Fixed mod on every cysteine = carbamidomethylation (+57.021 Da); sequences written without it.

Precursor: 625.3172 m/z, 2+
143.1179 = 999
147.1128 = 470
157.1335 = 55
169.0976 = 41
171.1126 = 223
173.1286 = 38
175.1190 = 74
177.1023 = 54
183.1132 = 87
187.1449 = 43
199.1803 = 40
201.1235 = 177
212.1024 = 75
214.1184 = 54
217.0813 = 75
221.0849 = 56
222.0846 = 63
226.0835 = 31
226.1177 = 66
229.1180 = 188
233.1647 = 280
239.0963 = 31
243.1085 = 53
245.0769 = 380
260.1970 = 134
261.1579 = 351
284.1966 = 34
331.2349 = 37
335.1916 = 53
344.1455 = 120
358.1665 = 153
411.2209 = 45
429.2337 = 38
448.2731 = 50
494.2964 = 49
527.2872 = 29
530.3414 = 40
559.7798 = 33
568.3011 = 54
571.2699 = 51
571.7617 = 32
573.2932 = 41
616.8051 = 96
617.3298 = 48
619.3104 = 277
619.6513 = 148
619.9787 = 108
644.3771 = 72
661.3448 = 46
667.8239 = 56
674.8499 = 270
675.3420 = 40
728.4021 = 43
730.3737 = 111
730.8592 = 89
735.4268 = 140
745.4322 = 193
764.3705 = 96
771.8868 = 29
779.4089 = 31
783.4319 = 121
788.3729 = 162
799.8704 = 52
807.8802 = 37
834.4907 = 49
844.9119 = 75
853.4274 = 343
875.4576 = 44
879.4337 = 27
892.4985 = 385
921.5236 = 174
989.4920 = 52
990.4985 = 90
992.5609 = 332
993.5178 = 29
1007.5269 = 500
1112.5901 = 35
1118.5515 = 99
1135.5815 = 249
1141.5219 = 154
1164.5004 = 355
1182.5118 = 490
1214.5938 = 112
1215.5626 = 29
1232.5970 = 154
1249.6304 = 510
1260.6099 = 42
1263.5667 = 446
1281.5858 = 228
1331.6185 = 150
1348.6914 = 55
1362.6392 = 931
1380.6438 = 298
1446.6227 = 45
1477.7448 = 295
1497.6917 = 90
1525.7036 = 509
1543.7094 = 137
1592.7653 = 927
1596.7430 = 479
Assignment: NQDFTNRINK - confident
Molecular formula: C52H84N18O18; Calculated mass: 1248.6211 Da; Mass error: -1.0 ppm; Bonds covered: 8 of 9; Taxon: Homo sapiens; Observed mass: 1248.620 Da
Fragment assignments: 147.1128 is y1, 226.0835 is b2-NH3, 243.1085 is b2, 261.1579 is y2, 530.3414 is y4, 559.7798 is y9-NH3++, 568.3011 is y9++, 616.8051 is precursor-NH3++, 644.3771 is y5, 728.4021 is y6-NH3, 745.4322 is y6, 892.4985 is y7, 990.4985 is y8-NH3, 1007.5269 is y8, 1118.5515 is y9-NH3, 1135.5815 is y9, 1249.6304 is precursor

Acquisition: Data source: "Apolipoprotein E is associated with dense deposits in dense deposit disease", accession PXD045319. Species of origin: Homo sapiens. Conditions of this sample: material: laser-microdissected glomeruli (FFPE kidney biopsy); clinical group: C3 glomerulonephritis. Protease used: trypsin.